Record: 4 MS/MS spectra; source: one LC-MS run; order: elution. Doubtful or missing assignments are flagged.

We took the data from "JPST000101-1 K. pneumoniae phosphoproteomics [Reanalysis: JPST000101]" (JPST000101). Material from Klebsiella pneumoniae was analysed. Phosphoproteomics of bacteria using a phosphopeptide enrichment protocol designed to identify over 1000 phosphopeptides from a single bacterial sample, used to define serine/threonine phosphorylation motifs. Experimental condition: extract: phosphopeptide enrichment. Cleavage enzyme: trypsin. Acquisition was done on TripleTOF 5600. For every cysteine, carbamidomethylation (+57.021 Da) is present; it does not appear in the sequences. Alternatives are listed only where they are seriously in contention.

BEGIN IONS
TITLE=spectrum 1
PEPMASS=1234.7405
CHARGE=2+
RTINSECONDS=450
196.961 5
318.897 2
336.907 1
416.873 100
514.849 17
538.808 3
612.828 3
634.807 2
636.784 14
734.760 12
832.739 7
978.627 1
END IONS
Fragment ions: -
Peptide matches: no confident match

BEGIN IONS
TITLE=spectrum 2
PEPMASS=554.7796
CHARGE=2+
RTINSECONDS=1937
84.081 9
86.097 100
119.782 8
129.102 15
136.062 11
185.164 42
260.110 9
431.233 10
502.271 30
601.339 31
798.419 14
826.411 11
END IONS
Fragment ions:
ion	m/z
y(3) +QQR	431.233
y(4) +A	502.271
y(5) +V	601.339
y(7)-98	798.419
a(2)	185.164
Imm-L/I	86.097
Peptide matches:
- VIS[+79.9663]QVAQQR [0.95]
Backbone bonds with an ion: 3 of 8

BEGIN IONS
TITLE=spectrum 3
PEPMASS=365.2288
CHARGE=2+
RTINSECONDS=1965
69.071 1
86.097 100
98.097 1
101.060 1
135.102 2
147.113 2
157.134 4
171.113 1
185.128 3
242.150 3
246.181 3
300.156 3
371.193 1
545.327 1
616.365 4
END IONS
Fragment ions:
ion	m/z
y(1) +K	147.113
y(2) +V	246.181
y(5) +GLE	545.327
y(6) +A	616.365
b(2) +IA	185.128
b(3) +G	242.150
a(2)	157.134
int(GL)	171.113
int(GLE)	300.156
int(AGLE)	371.193
Imm-L/I	86.097
Peptide matches:
- IAGLEVK [0.85]
- none of these [0.15]
Backbone bonds with an ion: 5 of 6

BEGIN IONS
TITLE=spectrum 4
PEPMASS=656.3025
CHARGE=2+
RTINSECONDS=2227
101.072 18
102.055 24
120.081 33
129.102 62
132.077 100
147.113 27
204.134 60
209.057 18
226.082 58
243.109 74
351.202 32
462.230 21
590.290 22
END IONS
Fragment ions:
ion	m/z
y(1) +K	147.113
y(2) +G	204.134
y(3) +F	351.202
b(2) +NQ	243.109
y(1)-18	129.102
y(4)-17	462.230
y(5)-17	590.290
b(2)-17	226.082
Imm-Q	101.072
Imm-E	102.055
Imm-F	120.081
Peptide matches:
- NQEADFQQFGK [0.90]
Backbone bonds with an ion: 4 of 10